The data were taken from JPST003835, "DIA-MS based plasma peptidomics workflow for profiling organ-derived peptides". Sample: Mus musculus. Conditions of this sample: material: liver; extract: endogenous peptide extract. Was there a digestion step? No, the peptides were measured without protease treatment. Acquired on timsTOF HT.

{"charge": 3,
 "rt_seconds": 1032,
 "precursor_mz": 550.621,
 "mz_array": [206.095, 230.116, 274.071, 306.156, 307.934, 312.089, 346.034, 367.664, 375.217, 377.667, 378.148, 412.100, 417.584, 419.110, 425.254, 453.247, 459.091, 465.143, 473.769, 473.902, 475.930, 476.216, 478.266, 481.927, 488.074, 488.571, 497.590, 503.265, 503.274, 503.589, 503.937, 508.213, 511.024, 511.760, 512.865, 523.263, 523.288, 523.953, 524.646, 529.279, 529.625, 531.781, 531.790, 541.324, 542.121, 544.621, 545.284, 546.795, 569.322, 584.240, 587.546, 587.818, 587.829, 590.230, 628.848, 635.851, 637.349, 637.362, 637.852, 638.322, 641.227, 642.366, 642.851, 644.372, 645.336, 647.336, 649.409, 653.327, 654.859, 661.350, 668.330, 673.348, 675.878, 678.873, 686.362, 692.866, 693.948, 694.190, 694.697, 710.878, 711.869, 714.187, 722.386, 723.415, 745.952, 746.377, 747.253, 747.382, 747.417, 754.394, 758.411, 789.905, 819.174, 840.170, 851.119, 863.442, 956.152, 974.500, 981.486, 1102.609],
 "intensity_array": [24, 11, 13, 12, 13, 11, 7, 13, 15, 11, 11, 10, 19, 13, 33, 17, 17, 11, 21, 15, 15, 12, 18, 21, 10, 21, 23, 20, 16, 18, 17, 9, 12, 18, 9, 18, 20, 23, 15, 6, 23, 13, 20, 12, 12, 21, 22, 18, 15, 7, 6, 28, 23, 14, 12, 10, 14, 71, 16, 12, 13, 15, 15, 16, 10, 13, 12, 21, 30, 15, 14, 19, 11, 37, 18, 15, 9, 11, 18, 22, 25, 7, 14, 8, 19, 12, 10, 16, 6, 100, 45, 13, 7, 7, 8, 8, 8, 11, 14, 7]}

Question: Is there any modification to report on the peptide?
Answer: Yes, the peptide is modified: oxidation on M4.

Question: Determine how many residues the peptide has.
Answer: The peptide is 14 residues long.

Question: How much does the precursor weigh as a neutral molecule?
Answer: That works out to 1648.841 Da: (m/z − 1.00728) × 3.

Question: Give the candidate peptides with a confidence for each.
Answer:
1. AASM(ox)VLDYTTRRIH (confident)

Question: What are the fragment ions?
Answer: b(3) at 230.116, y(3) at 425.254, y(7)^2+ at 473.769, b(5) at 476.216, prec-H2O^3+ at 544.621, y(9)^2+ at 587.818, y(10)-NH3^2+ at 628.848, y(10)^2+ at 637.349, y(10)^2+ 13C at 637.852, y(11)-CH4SO^2+ at 678.873, y(11)^2+ at 710.878, y(12)-CH4SO^2+ at 722.386, y(12)^2+ at 754.394, y(13)^2+ at 789.905

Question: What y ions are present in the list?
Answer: y3, y7, y9, y10, y11, y12 and y13.

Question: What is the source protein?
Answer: Bifunctional UDP-N-acetylglucosamine 2-epimerase/N-acetylmannosamine kinase (Gne, Q91WG8), residues 709 to 722.